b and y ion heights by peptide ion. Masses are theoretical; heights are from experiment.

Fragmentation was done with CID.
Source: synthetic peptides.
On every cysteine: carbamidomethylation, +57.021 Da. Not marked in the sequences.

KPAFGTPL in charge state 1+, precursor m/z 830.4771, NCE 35
297.192:20(b3) 444.261:70(b4) 501.282:80(b5) 534.292:30(y5) 602.330:999(b6) 605.329:40(y6) 699.382:100(b7) 702.382:110(y7)

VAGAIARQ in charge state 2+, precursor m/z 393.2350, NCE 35
147.076:200(y1) 171.113:340(b2) 244.153:20(y4++) 299.171:90(b4) 303.178:170(y2) 308.182:300(y6++) 320.200:20(b7++) 343.701:30(y7++) 374.215:599(y3) 412.255:350(b5)
483.293:70(b6) 487.299:110(y4) 615.357:999(y6) 639.394:260(b7)

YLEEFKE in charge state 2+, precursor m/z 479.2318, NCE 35
148.060:40(y1) 276.155:60(y2) 277.155:370(b2) 397.700:30(y6++) 406.197:130(b3) 423.224:120(y3) 535.240:70(b4) 552.266:130(y4) 681.309:999(y5) 682.308:350(b5)
794.393:60(y6) 810.403:80(b6)

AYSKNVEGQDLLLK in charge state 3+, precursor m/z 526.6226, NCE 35
235.108:80(b2) 260.197:30(y2) 365.229:20(y6++) 373.281:50(y3) 393.740:60(y7++) 396.698:50(b7++) 425.209:10(b8++) 450.235:10(b4) 458.261:20(y8++) 486.365:20(y4)
489.238:20(b9++) 507.795:50(y9++) 601.392:80(y5) 603.293:20(b11++) 628.864:30(y11++) 659.836:40(b12++) 663.346:100(b6) 672.380:999(y12++) 716.378:20(b13++) 729.451:30(y6)
753.912:50(y13++) 786.472:170(y7) 792.389:30(b7) 915.515:10(y8)

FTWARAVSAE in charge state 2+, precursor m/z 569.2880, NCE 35
219.098:90(y2) 249.123:110(b2) 306.130:290(y3) 405.198:40(y4) 416.727:70(b7++) 435.203:20(b3) 445.230:200(y8++) 460.243:30(b8++) 476.235:50(y5) 495.761:170(b9++)
506.240:40(b4) 632.336:90(y6) 662.341:60(b5) 703.373:140(y7) 733.378:60(b6) 832.446:999(b7) 889.453:390(y8) 919.478:250(b8) 990.500:250(y9)

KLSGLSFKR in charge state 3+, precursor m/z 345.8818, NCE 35
225.645:105(y3++) 269.161:105(y4++) 397.730:683(y7++) 454.272:999(y8++) 537.314:53(y4)

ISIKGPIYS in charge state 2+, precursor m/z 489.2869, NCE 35
201.123:120(b2) 269.113:559(y2) 314.207:20(b3) 355.234:10(b7++) 389.229:30(y7++) 432.745:20(y8++) 436.766:739(b8++) 442.302:150(b4) 479.250:40(y4) 499.324:30(b5)
536.271:220(y5) 596.377:20(b6) 664.366:100(y6) 709.461:999(b7) 777.451:290(y7) 864.483:90(y8) 872.524:370(b8)